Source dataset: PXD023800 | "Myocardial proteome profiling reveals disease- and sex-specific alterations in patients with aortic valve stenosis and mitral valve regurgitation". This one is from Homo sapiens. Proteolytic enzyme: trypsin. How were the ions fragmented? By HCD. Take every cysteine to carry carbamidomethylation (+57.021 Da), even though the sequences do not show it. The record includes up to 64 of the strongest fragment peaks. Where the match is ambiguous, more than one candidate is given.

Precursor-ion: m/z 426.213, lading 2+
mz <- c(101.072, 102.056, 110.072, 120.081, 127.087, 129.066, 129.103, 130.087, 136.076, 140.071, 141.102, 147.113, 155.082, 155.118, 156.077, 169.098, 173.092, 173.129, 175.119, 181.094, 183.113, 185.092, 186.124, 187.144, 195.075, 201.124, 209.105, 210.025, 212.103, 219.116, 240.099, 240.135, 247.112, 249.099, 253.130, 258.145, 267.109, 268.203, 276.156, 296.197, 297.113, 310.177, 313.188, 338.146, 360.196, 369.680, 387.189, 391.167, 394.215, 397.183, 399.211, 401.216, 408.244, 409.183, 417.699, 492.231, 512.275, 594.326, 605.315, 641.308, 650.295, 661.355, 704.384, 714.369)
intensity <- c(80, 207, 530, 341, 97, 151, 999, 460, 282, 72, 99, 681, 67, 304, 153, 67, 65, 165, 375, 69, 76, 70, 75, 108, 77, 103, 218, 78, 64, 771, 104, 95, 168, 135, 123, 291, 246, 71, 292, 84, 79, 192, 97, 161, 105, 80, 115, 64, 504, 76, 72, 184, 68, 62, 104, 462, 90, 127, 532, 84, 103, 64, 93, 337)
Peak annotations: 147.113 = y1 +K | 276.156 = y2 +E | 492.231 = y4 +SE | 605.315 = y5 +I | 704.384 = y6 +V | 247.112 = b2 +M(ox)V | 360.196 = b3 +I | 129.103 = y1-H2O | 130.087 = y1-NH3 | 258.145 = y2-H2O | 387.189 = y3-H2O | 183.113 = b2-CH4SO | 296.197 = b3-CH4SO | 512.275 = b5-CH4SO | 219.116 = a2 | 394.215 = p-CH4SO²⁺ | 417.699 = p-NH3²⁺ | 102.056 = immonium E
Sequences that fit:
* M(ox)VISEEK, secure, 99%
Formula: C35H62N8O14S
Calculated monoisotopic mass: 850.4106 Da
Share of listed intensity explained: 49%
Backbone bonds with an ion: 5 of 6
Protein match: Titin (TTN, Q8WZ42)
Position in protein: 10167-10173
Organism: Homo sapiens
Order not shown by the fragments: S4-E5